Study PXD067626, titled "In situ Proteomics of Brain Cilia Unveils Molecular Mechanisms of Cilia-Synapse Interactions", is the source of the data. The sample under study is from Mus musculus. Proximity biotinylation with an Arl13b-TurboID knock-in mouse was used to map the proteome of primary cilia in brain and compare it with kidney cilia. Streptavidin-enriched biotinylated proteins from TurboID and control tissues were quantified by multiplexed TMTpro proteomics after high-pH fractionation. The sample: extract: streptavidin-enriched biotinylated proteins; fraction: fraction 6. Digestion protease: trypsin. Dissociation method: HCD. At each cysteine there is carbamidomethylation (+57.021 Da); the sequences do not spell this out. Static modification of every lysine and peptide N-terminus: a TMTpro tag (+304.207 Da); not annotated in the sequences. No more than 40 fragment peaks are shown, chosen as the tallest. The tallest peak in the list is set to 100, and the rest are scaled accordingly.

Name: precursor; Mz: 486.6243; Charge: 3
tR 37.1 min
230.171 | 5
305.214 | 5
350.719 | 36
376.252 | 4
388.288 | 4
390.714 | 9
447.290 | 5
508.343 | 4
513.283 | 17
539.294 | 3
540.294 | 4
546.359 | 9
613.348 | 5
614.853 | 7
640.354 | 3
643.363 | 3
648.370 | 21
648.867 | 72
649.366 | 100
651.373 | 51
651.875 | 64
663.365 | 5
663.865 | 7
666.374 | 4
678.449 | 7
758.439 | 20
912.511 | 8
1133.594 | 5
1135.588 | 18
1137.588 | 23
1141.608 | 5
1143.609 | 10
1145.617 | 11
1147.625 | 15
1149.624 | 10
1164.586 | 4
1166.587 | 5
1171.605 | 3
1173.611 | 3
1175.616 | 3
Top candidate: AAVPDAVGK, carrying a sodium ion in place of a proton (+21.982 Da) at an undetermined site [low, 40%]
Ion assignments: intact tag = 305.214, b1 = 376.252, b2 = 447.290, y2 = 508.343, b3 = 546.359, y4 = 678.449, y6 = 912.511